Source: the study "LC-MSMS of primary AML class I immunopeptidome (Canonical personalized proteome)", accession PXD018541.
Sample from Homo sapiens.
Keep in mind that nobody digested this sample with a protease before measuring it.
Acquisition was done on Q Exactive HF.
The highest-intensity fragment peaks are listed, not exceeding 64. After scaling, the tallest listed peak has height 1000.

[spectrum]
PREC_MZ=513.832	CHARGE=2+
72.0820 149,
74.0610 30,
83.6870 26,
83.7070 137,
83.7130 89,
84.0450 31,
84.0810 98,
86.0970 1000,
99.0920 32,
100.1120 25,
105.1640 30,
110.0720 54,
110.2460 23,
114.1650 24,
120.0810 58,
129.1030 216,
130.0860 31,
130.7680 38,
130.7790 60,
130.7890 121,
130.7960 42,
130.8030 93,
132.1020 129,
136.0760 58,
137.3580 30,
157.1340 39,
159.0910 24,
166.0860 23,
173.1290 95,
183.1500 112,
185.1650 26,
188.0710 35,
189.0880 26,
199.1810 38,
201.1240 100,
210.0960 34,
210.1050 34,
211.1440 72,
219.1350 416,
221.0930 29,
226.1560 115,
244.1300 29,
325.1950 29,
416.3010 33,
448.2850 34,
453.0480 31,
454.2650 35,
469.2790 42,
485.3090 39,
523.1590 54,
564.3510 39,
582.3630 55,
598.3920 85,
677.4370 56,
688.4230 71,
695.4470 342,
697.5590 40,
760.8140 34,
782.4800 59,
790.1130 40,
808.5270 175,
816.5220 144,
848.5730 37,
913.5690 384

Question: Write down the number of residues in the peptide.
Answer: Its length is 9 residues.

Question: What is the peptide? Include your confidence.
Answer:
- LPKDKLISL | near certain, 99%

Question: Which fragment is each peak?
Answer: 84.0810 -> immonium K-NH3, 86.0970 -> immonium L/I, 132.1020 -> y1, 183.1500 -> a2, 201.1240 -> y2-H2O, 211.1440 -> b2, 219.1350 -> y2, 226.1560 -> PK internal, 244.1300 -> KD internal, 448.2850 -> b8(2+), 454.2650 -> b4, 469.2790 -> PKDK internal, 485.3090 -> KDKL internal, 564.3510 -> b5-H2O, 582.3630 -> b5, 677.4370 -> b6-H2O, 688.4230 -> y6, 695.4470 -> b6, 808.5270 -> b7, 816.5220 -> y7, 913.5690 -> y8